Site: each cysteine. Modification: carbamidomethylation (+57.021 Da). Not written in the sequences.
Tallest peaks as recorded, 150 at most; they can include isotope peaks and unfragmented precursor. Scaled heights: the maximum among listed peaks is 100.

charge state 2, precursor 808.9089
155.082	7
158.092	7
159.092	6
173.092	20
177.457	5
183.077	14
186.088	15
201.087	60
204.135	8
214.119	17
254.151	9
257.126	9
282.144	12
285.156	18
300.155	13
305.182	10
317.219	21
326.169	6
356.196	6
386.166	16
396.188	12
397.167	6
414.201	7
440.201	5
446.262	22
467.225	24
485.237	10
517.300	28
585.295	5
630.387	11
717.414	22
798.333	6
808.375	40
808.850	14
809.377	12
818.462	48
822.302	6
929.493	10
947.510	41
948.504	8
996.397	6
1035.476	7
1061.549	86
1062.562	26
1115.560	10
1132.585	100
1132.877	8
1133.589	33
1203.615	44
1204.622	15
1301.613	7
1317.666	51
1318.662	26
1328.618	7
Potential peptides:
  EAVNAANETSLAEGLK [99%]
Mods: none; Molecular formula: C67H113N19O27; Intensity explained: 79%; Cleavages seen: 12 of 15; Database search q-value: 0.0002; Neutral mass: 1615.803 Da; Order not shown by the fragments: E1-A2, G14-K16
Fragment assignments: [(317.219, "y3"), (446.262, "y4"), (517.300, "y5"), (630.387, "y6"), (717.414, "y7"), (818.462, "y8"), (947.510, "y9"), (1061.549, "y10"), (1132.585, "y11"), (1203.615, "y12"), (1317.666, "y13"), (201.087, "b2"), (300.155, "b3"), (414.201, "b4"), (485.237, "b5"), (929.493, "y9-H2O"), (1115.560, "y11-NH3"), (183.077, "b2-H2O"), (282.144, "b3-H2O"), (396.188, "b4-H2O"), (467.225, "b5-H2O"), (173.092, "a2"), (158.092, "int NA-CO"), (186.088, "int NA"), (214.119, "int VN"), (257.126, "int NAA"), (285.156, "int AVN"), (356.196, "int AVNA"), (386.166, "int AANE"), (1133.589, "y11 iso1"), (1204.622, "y12 iso1"), (1318.662, "y13 iso1")]

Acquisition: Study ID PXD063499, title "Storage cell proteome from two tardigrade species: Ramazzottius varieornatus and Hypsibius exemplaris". The study's record names Ramazzottius varieornatus and Hypsibius exemplaris. Conditions of this sample: material: storage cells; treatment: starved 48 h. Protease: trypsin. Fragmentation by HCD; spectra measured on Orbitrap Exploris 480.